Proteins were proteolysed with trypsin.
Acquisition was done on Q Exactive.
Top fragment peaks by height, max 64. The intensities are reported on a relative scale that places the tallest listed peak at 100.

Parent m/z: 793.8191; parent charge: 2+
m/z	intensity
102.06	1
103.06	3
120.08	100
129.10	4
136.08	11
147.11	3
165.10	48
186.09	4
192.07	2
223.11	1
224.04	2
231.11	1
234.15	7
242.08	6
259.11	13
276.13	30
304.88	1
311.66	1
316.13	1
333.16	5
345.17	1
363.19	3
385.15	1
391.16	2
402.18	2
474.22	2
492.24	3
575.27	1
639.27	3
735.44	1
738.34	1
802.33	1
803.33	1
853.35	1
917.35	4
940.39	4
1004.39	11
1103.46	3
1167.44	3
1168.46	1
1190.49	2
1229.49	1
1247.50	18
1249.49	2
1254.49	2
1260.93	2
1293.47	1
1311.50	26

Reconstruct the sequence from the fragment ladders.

The precursor m/z of 793.8191 at charge 2+ translates to a neutral mass of 1585.624 Da.

y ladder from the C-terminus, baseline water + proton = 19.018:
y1 147.11: +128.09 = K
y2 234.15: +87.04 = S
y3 363.19: +129.04 = E
y4 492.24: +129.05 = E
y5 639.27: +147.03 = M(+15.99)
y6 802.33: +163.06 = Y
y7 917.35: +115.02 = D
y8 1004.39: +87.04 = S
y9 1167.44: +163.05 = Y
y10 1254.49: +87.05 = S
y11 1311.50: +57.01 = G
Delta (MH+ - last y): 275.13 = possibly F + Q, or K + M(+15.99) (order not shown)

b series, reading in from the N-terminus, initial value a proton (1.007):
b2 276.13: +275.12 = possibly F + Q, or K + M(+15.99) (order not shown)
b3 333.16: +57.03 = G

So far the sequence reads [275.12 Da]GSYSDYM[Oxidation]EESK, with masses in place of the unread parts.

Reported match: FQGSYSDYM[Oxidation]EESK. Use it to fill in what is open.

FQ accounts for the 275.12 gap (calc. 275.127).
Calculated mass 1585.624 Da; observed 1585.624 Da.

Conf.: very strong, 99%
Annotated peaks:
102.06	immonium E
120.08	immonium F
129.10	y1-H2O
136.08	immonium Y
147.11	y1
186.09	int. QG
234.15	y2
259.11	b2-NH3
276.13	b2
316.13	b3-NH3
333.16	b3
345.17	y3-H2O
363.19	y3
402.18	b4-H2O
474.22	y4-H2O
492.24	y4
575.27	y5-CH4SO
639.27	y5
802.33	y6
917.35	y7
940.39	y8-CH4SO
1004.39	y8
1103.46	y9-CH4SO
1167.44	y9
1190.49	y10-CH4SO
1247.50	y11-CH4SO
1254.49	y10
1293.47	y11-H2O
1311.50	y11